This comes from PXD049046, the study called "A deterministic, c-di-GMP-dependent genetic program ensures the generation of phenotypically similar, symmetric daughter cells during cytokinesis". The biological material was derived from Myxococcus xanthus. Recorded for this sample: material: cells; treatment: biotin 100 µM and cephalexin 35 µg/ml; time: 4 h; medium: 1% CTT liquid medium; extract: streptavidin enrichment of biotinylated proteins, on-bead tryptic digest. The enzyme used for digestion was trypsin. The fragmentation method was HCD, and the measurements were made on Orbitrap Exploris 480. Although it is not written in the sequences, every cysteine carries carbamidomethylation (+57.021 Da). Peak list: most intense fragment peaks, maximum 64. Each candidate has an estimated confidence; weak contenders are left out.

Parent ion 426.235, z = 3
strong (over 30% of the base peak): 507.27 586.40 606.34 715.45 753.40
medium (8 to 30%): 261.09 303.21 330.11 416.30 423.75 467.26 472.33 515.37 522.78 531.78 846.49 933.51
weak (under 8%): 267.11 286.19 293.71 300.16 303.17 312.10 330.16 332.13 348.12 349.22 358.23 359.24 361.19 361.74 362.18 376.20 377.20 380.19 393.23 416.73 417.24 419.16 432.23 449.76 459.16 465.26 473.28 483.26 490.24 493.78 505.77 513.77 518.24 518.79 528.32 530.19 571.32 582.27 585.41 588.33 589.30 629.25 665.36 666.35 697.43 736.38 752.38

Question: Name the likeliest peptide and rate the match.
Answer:
1. TLESMEAVIKR, probability 0.99

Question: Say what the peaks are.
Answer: 261.09 = int. ME; 286.19 = y2-NH3; 293.71 = y5++; 300.16 = int. EAV; 303.21 = y2; 330.11 = int. ESM-H2O; 332.13 = int. MEA; 348.12 = int. ESM; 349.22 = y6-H2O++; 358.23 = y6++; 416.30 = y3; 419.16 = int. SMEA; 423.75 = y7++; 467.26 = y8++; 515.37 = y4; 522.78 = y9-H2O++; 531.78 = y9++; 586.40 = y5; 588.33 = y10++; 697.43 = y6-H2O; 715.45 = y6; 846.49 = y7; 933.51 = y8

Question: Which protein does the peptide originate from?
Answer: protein-secreting ATPase (BHS09_12040, A0AAE6FYR2), residues 339 to 349; the same sequence is also encoded elsewhere (other genes: 1).

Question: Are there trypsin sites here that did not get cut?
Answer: The chain stayed uncut after K10, which makes 1.